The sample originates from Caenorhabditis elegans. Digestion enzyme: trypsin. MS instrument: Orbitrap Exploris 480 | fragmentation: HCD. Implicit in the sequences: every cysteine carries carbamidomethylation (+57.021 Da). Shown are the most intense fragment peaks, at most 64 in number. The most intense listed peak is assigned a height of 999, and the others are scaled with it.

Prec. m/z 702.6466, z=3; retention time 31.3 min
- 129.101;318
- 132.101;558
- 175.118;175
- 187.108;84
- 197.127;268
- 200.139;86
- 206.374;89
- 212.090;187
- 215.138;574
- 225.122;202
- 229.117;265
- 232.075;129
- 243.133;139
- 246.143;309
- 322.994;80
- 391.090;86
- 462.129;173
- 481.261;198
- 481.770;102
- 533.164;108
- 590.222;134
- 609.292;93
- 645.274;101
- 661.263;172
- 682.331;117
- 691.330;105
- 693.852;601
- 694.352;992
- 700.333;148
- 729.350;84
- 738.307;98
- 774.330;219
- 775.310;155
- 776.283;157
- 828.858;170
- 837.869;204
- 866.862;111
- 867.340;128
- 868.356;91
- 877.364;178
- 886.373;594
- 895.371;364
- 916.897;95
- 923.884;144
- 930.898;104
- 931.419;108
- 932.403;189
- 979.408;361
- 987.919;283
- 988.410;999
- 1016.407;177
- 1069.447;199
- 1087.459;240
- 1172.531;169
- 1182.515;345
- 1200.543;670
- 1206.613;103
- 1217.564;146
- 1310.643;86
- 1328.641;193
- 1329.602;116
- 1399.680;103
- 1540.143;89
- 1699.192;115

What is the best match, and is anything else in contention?
ELEEERDDALKACDDANI
Match confidence: 99%

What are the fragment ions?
{"b10": 1200.543, "b15-H2O^2+": 886.373, "a2": 215.138, "y1": 132.101, "b15^2+": 895.371, "b17-NH3^2+": 979.408, "b10-H2O": 1182.515, "y2": 246.143, "b17^2+": 987.919, "y2-NH3": 229.117, "b9": 1087.459, "b14^2+": 837.869, "b2-H2O": 225.122, "b9-H2O": 1069.447, "b11": 1328.641, "y16^2+": 932.403, "b8": 1016.407, "int(ACDD)": 462.129, "b14-H2O^2+": 828.858, "b12^2+": 700.333, "y16-NH3^2+": 923.884, "b2": 243.133, "int(AC)": 232.075, "b12-H2O^2+": 691.330, "b16^2+": 930.898, "b12": 1399.680, "b11-H2O": 1310.643, "int(CDD)": 391.090, "int(KA)": 200.139}

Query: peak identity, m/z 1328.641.
The peak at m/z 1328.641 is b11: the first 11 residues (ELEEERDDALK), charge 1+.

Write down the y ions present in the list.
y1, y2 and y16.